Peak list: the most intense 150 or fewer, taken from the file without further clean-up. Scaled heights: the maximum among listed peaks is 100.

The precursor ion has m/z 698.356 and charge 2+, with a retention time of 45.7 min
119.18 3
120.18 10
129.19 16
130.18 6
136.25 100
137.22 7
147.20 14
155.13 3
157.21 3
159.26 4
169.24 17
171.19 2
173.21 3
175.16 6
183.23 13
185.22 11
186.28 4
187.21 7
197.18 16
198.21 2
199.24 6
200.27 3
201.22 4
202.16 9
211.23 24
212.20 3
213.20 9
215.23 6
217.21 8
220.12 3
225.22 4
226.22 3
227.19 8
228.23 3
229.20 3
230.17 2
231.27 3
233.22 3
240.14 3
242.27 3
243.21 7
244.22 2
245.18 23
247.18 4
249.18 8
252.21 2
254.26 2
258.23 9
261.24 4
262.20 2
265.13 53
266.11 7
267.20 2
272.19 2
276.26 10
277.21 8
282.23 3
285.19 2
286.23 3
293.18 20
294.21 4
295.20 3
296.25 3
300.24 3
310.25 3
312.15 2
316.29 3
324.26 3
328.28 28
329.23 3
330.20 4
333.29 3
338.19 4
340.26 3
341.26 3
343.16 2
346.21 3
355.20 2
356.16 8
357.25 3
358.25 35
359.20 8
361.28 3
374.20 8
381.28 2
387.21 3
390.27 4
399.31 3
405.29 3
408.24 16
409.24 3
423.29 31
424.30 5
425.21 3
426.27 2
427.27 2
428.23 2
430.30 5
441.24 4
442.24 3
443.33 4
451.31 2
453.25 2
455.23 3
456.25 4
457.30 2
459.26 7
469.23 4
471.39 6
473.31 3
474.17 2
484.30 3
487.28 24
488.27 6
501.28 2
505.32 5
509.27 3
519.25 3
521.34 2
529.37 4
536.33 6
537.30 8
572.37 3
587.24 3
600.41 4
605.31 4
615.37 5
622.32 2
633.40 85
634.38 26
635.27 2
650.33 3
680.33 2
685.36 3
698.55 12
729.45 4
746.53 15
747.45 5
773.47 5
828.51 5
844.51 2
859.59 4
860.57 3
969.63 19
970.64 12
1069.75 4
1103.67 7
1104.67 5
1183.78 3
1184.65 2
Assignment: YEDELIPLFEK
Confidence: 99%
Mods: none
Bond coverage: 9 of 10
Organism: Apis mellifera
Observed mass: 1394.697 Da
Stretches of unproven order: Y1-E2
Fragment annotation: 633.40 (y5); 265.13 (a2); 423.29 (y3); 634.38 (y5 13C); 293.18 (b2); 408.24 (b3); 129.19 (y1-H2O); 746.53 (y6); 147.20 (y1); 276.26 (y2); 120.18 (Imm-F); 258.23 (y2-H2O); 537.30 (b4); 1103.67 (y9); 536.33 (y4); 424.30 (y3 13C); 747.45 (y6 13C); 1104.67 (y9 13C); 729.45 (y6-NH3); 390.27 (b3-H2O); 859.59 (y7); 409.24 (b3 13C); 519.25 (b4-H2O); 509.27 (a4); 405.29 (y3-H2O); 650.33 (b5)

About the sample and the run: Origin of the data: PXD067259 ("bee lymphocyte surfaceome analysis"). The sample material stems from Apis mellifera. Sample conditions: material: hemocytes; extract: cell-surface tryptic shaving peptides. Proteolytic enzyme: trypsin. Setup: Orbitrap Exploris 240, HCD. Fragment m/z values are accurate only to about 0.5.